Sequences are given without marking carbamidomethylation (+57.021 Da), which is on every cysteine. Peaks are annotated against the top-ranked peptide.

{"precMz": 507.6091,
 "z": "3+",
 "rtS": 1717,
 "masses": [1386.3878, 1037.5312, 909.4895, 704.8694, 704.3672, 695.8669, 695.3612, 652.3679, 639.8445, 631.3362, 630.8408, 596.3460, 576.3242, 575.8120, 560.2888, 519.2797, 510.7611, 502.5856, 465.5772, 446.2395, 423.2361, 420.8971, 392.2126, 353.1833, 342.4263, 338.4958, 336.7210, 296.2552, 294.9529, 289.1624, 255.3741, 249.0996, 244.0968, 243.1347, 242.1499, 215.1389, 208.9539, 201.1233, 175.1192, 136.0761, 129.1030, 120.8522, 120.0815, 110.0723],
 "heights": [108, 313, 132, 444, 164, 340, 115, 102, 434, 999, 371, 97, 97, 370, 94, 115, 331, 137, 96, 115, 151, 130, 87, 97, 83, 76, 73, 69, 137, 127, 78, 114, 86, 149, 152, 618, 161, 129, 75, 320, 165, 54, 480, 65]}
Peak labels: 175.12 [y1 +R], 423.24 [y3 +FT], 652.37 [y5 +TK], 909.49 [y7 +EQ], 1037.53 [y8 +Q], 519.28 [y8++], 575.81 [y9++ +L], 639.84 [y10++ +Q], 704.37 [y11++ +E], 243.13 [b2 +LE], 446.24 [y7-H2O++], 510.76 [y8-NH3++], 630.84 [y10-H2O++], 631.34 [y10-NH3++], 695.36 [y11-H2O++], 353.18 [b3-H2O], 215.14 [a2], 242.15 [QL internal], 120.08 [immonium F]
First choice: LEQLQEQTKFTR - secure, 99%
Chemical formula: C66H109N19O22
Error: +3.9 ppm
From protein: A-type potassium channel modulatory protein KCNIP2 (KCNIP2, Q9NS61)
Residues: 93-104
Taxon: Homo sapiens
Observed mass: 1519.805 Da
Order not fixed by the main ion series: E6-Q7, T8-K9, F10-T11

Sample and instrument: Origin (species): Homo sapiens. Ions fragmented via HCD.